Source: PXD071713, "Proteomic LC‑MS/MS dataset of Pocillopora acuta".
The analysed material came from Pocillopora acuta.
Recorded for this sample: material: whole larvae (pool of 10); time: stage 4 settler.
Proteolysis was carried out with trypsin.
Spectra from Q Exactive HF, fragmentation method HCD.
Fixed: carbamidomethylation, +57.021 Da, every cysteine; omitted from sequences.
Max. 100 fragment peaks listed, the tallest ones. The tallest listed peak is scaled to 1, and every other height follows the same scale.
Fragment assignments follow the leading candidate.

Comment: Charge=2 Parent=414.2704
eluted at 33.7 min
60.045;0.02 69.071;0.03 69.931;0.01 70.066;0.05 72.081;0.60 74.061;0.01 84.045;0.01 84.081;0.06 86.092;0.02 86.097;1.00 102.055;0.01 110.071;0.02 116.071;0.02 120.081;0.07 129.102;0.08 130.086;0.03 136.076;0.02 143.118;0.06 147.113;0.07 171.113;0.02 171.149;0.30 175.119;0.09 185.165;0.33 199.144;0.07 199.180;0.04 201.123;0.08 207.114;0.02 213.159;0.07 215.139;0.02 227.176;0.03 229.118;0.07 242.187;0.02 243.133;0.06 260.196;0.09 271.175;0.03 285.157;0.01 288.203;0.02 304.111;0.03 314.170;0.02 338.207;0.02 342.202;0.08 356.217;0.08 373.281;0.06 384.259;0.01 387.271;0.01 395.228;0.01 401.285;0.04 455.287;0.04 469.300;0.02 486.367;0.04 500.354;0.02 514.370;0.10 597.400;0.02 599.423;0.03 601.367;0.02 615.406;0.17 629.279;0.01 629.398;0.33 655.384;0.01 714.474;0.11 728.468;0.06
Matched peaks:
| m/z | ion |
|---|---|
| 86.097 | imm L/I |
| 72.081 | imm V |
| 629.398 | y5 |
| 171.149 | a2 |
| 514.370 | y4 |
| 175.119 | y1 |
| 342.202 | DLL internal |
| 201.123 | DL-CO internal |
| 199.144 | b2 |
| 229.118 | DL internal |
| 728.468 | y6 |
| 455.287 | DLLL internal |
| 401.285 | y3 |
| 199.180 | LL-CO internal |
| 271.175 | y2-NH3 |
| 227.176 | LL internal |
| 314.170 | b3 |
| 288.203 | y2 |
| 384.259 | y3-NH3 |
Peptide: VVDLLLR
Assignment confidence: confident
Next best: none close
Mods: none
Elemental formula: C38H70N10O10
Theoretical neutral mass: 826.5276 Da
Intensity explained: 61%
Cleavages seen: 6 of 6
Stretches of unproven order: none